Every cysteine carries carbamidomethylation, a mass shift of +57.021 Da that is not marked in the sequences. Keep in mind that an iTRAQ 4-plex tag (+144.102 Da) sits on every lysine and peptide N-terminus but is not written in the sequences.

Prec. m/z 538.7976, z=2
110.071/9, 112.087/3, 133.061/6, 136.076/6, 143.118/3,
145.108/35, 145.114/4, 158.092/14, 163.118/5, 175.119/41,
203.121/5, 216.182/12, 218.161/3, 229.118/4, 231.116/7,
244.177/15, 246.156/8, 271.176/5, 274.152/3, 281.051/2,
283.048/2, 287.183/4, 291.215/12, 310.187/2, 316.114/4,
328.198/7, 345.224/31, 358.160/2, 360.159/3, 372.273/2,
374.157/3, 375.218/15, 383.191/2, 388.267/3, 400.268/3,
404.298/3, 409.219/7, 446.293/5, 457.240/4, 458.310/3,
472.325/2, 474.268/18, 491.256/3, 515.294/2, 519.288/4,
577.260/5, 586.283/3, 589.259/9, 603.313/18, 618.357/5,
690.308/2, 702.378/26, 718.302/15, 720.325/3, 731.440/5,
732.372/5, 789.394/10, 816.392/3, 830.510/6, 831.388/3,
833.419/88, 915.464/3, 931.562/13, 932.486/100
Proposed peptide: VMVEEGLR
Probability: 99%
Modified residues: only the fixed ones | Theoretical neutral mass: 1075.5818 Da | Share of listed intensity explained: 58% | Measured neutral mass: 1075.581 Da | Order not shown by the fragments: none
Annotated peaks: 112.087 (immonium R-NH3), 145.108 (tag ion), 158.092 (y1-NH3), 175.119 (y1), 203.121 (internal MV-CO), 216.182 (a1), 229.118 (internal VE), 231.116 (internal MV), 244.177 (b1), 271.176 (y2-NH3), 316.114 (internal EEG), 328.198 (y3-NH3), 345.224 (y3), 358.160 (internal VEE), 360.159 (internal MVE), 375.218 (b2), 446.293 (a3), 457.240 (y4-NH3), 474.268 (y4), 586.283 (y5-NH3), 603.313 (y5), 702.378 (y6), 732.372 (b5), 789.394 (b6), 816.392 (y7-NH3), 833.419 (y7)

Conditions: The sample analysed here came from Mus musculus. Sample details: material: sperm; itraq mix: Cmtm4 knockout and wild type. Protease used: trypsin. The peptides were measured on Q Exactive.